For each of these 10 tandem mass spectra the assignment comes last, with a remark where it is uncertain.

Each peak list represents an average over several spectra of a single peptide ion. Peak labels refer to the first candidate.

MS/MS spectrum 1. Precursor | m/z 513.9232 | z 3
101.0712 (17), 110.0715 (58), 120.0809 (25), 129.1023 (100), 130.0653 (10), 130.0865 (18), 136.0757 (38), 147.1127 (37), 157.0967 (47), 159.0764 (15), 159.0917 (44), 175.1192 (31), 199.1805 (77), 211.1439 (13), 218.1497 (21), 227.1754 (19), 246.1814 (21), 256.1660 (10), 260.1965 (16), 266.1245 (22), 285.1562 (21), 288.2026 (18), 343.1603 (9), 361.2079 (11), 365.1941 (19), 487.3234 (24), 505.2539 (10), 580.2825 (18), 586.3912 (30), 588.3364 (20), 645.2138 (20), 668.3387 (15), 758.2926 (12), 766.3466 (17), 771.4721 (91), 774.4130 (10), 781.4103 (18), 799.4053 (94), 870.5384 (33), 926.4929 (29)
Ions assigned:
129.1023: y1-H2O+
110.0715: Imm-H
159.0917: Imm-W
147.1127: y1+
266.1245: b2+
246.1814: y2+
588.3364: y5+
365.1941: b3+
130.0865: y1-NH3+
580.2825: b6+
766.3466: b8+
101.0712: Imm-Q
361.2079: y3+
505.2539: b5-H2O+
774.4130: y6+
343.1603: internal NID
Top hit: HQVASGADWNIDVK
ID confidence: confident
Also possible: n/a
Elemental formula: C67H102N20O22

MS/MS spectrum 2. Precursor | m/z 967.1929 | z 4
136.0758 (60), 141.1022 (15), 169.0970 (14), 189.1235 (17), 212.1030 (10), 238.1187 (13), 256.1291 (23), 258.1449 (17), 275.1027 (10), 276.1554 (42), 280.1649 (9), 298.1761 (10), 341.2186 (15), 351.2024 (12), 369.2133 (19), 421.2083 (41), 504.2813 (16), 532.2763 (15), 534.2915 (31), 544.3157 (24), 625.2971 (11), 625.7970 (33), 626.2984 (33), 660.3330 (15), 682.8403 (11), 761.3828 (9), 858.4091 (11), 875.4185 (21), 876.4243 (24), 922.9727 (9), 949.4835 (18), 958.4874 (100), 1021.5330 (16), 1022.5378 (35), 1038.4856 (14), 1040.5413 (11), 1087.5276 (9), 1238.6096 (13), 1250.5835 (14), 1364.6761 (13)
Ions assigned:
136.0758: Imm-Y
876.4243: y8+ isotope
544.3157: y5+
875.4185: y8+
949.4835: b9-H2O+
532.2763: b10-NH3++
169.0970: b2-NH3+
1038.4856: y9+
858.4091: y8-NH3+
Top hit: GKAETYFVALDDTGHVINSGYQTC(cam)AEYDTDPQATK
ID confidence: tentative
Also possible: n/a

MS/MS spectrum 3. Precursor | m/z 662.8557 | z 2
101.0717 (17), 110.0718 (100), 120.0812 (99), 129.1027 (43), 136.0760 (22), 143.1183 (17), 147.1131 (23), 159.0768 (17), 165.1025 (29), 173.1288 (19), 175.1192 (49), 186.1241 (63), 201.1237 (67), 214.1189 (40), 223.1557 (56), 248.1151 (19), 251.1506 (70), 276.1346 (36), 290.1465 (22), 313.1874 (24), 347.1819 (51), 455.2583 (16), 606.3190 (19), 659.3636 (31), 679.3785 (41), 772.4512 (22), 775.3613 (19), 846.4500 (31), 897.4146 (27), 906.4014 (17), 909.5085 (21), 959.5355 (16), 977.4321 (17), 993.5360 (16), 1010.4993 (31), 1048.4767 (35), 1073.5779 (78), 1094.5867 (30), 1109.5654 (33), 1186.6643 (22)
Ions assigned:
110.0718: Imm-H
251.1506: b2+
223.1557: a2+
175.1192: y1+
846.4500: y8+
959.5355: y9+
Top hit: HLN(deam)IMITAGPTR
ID confidence: fairly confident
Also possible: n/a
Elemental formula: C57H97N17O17S; Protein's organism: Escherichia coli

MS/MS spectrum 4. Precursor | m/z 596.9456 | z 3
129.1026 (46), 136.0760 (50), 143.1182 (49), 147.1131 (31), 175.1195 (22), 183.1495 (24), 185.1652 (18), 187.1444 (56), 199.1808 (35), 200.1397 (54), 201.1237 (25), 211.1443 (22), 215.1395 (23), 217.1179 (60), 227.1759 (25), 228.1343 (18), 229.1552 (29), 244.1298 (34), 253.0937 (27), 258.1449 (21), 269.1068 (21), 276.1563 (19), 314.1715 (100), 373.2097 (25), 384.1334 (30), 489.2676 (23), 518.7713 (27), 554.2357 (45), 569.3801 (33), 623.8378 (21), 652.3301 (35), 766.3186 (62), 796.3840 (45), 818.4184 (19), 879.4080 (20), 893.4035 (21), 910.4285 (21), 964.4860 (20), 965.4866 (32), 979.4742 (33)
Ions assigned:
766.3186: b7+
136.0760: Imm-Y
143.1182: a2+
129.1026: y1-H2O+
796.3840: y7+
554.2357: b5+
652.3301: y5+
147.1131: y1+
384.1334: internal MHD
489.2676: y4+
258.1449: y2-H2O+
893.4035: y8-NH3+
910.4285: y8+
879.4080: b8+
276.1563: y2+
Top hit: GIMHDPDLNGSYNVEK
ID confidence: confident
Also possible: n/a
Elemental formula: C76H117N21O27S

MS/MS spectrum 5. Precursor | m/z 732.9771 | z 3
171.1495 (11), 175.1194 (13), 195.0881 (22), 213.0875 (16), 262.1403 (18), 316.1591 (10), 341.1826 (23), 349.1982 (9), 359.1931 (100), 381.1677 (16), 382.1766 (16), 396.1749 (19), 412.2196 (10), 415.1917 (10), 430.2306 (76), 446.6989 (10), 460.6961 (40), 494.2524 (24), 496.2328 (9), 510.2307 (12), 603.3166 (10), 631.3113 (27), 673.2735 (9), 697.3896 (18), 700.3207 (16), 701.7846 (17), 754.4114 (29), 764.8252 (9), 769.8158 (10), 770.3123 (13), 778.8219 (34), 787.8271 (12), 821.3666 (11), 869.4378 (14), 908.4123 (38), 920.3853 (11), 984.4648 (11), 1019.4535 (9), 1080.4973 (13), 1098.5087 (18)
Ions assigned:
359.1931: y3+
430.2306: y4+
754.4114: y8+
494.2524: b4+
341.1826: y3-H2O+
195.0881: b2+
262.1403: y2+
697.3896: y7+
1098.5087: y11+
381.1677: b3+
700.3207: p-H3PO4+++
213.0875: internal PD
869.4378: y9+
1080.4973: y11-H2O+
984.4648: y10+
412.2196: y4-H2O+
349.1982: y7++
Top hit: HGWLH(ph)C(cam)EVNDDGPGIAPDK
ID confidence: confident
Also possible: n/a
Elemental formula: C91H134N27O33PS; Protein's organism: Escherichia coli

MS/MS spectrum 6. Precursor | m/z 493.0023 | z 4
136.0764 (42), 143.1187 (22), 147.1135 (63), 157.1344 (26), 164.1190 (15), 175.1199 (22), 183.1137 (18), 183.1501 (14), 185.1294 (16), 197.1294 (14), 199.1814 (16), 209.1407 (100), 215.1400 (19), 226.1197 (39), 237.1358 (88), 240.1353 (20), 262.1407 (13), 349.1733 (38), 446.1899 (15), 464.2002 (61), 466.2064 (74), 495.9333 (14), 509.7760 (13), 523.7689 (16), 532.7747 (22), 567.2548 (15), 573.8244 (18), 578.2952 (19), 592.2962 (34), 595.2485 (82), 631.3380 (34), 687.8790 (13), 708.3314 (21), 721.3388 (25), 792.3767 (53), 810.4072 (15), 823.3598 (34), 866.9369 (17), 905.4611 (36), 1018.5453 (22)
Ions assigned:
209.1407: a2+
237.1358: b2+
595.2485: b6+
466.2064: b5+
147.1135: y1+
464.2002: y4+
792.3767: y7+
349.1733: y3+
905.4611: y8+
823.3598: b8+
631.3380: y11++
592.2962: y5+
157.1344: internal LA-CO
721.3388: y6+
532.7747: b10++
1018.5453: y9+
708.3314: b7+
578.2952: y16+++
573.8244: y10++
866.9369: y16++
523.7689: b10-H2O++
185.1294: internal LA
446.1899: y4-H2O+
567.2548: a6+
687.8790: y12++
509.7760: y9++
262.1407: y2+
Top hit: HVGGDELDKLLAEKDSDK
ID confidence: confident
Also possible: n/a
Elemental formula: C83H137N23O32

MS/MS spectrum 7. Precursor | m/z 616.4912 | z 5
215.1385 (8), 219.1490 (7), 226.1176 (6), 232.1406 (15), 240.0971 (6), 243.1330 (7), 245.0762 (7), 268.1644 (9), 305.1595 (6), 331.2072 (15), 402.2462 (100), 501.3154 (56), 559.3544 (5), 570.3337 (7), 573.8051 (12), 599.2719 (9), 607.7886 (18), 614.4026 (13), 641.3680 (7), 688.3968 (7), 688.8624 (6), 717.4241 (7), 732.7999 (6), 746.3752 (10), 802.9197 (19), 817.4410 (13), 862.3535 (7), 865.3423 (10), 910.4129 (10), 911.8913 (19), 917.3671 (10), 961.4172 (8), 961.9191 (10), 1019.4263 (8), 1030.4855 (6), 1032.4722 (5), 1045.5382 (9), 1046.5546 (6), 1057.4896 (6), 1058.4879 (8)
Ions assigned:
402.2462: y4+
501.3154: y5+
911.8913: b16++
232.1406: y2+
331.2072: y3+
614.4026: y6+
961.9191: b17++ isotope
917.3671: b8+
961.4172: b17++
862.3535: b15++
245.0762: internal DE
732.7999: b13++
Top hit: GSERDAWDAMAHHQMVVDEQGNLVAVGR
ID confidence: fairly confident
Also possible: n/a
Elemental formula: C128H200N42O43S2; Protein's organism: Escherichia coli

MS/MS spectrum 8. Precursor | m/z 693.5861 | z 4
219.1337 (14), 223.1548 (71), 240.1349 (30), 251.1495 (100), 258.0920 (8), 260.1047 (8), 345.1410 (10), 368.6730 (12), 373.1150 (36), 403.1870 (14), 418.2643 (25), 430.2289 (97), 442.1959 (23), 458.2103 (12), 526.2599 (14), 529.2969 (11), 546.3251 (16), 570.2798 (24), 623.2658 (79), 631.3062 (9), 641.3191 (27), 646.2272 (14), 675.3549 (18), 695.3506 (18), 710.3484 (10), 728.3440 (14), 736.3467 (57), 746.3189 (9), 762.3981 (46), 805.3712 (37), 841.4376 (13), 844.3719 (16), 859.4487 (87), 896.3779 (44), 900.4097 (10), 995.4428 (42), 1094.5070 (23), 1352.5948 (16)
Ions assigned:
251.1495: b2+
430.2289: y8++
859.4487: y8+
623.2658: b5+
223.1548: a2+
736.3467: b6+
762.3981: y7+
896.3779: b7+
995.4428: b8+
805.3712: b13++
373.1150: internal PC(cam)D
641.3191: internal PSEQKA
418.2643: y4+
570.2798: internal PSEQK
442.1959: internal PSEQ
1094.5070: b9+
675.3549: y6+
1352.5948: b11+
546.3251: y5+
646.2272: internal PC(cam)DIC(cam)
219.1337: y2+
841.4376: y8-H2O+
368.6730: b6++
529.2969: y5-NH3+
345.1410: internal SEQ
260.1047: internal C(cam)V
258.0920: internal PC(cam)
Top hit: HLPC(cam)DIC(cam)VVEEKETTTPSEQKASL
ID confidence: confident
Also possible: n/a
Elemental formula: C116H191N31O43S2; Protein's organism: Escherichia coli

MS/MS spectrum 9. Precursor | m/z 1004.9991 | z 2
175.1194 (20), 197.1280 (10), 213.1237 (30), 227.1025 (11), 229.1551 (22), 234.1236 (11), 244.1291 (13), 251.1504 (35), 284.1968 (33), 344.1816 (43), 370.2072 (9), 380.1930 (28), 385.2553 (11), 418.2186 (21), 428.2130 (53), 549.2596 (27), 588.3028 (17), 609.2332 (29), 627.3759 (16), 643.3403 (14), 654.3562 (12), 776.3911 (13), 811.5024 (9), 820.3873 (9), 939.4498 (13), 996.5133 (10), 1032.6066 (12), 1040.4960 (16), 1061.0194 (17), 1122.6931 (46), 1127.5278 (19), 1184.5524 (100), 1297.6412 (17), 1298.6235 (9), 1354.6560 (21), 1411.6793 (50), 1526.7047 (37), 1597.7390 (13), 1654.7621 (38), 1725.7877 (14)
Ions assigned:
1184.5524: y10+
1411.6793: y13+
1654.7621: y16+
1526.7047: y14+
284.1968: b3+
549.2596: y4+
418.2186: y3+
1354.6560: y12+
175.1194: y1+
1127.5278: y9+
1297.6412: y11+
1040.4960: y8+
1725.7877: y17+
1597.7390: y15+
776.3911: y6+
939.4498: y7+
1298.6235: y11+ isotope
Top hit: GLLAGADGGIGSTYNIMGWR
ID confidence: confident
Also possible: n/a
Elemental formula: C88H137N25O27S; Protein's organism: Escherichia coli

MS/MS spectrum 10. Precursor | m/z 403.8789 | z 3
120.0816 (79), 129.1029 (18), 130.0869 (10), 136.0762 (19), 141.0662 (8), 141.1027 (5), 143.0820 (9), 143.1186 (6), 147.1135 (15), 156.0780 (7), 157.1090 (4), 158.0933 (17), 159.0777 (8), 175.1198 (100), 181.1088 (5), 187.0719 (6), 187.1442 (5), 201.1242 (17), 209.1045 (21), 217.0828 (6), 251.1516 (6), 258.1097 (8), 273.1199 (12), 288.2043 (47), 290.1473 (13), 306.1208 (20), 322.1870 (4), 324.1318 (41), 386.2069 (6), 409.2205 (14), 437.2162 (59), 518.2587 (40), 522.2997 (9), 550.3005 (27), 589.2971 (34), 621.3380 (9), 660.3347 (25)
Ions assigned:
175.1198: y1+
437.2162: b4+
324.1318: b3+
518.2587: y4+
589.2971: y5+
550.3005: b5+
660.3347: y6+
209.1045: b2+
306.1208: b3-H2O+
158.0933: y1-NH3+
409.2205: a4+
290.1473: y2+
273.1199: y2-NH3+
621.3380: b6+
522.2997: a5+
143.0820: internal AA
159.0777: internal AD-CO
258.1097: internal AAD
187.0719: internal AD
386.2069: y3-NH3+
181.1088: a2+
157.1090: y1-H2O+
Top hit: HADLLAADIDR
ID confidence: confident
Also possible: n/a
Elemental formula: C51H84N16O18; Protein's organism: Escherichia coli

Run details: The sample under study is from Escherichia coli. Ions fragmented via HCD.